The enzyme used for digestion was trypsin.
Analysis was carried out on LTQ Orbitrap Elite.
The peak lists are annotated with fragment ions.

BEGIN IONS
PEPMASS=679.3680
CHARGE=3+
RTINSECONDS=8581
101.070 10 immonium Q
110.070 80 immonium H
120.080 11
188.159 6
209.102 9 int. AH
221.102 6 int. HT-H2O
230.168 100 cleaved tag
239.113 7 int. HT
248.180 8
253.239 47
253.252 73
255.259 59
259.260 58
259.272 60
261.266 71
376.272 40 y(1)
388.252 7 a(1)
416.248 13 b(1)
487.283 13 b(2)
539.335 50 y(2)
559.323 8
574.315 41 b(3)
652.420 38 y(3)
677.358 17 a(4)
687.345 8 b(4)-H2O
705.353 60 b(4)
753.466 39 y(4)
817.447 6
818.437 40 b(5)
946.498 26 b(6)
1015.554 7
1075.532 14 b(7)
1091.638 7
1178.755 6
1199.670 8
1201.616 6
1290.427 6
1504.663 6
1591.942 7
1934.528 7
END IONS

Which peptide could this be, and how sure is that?
  (+229.16)-WASMLQEAHTLYK(+229.16), 99%

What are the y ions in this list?
y1, y2, y3 and y4.

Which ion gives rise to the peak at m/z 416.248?
The peak at m/z 416.248 belongs to b(1), i.e. the first residue (W), charge 1+.

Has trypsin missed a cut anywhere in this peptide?
Missed cleavages: none.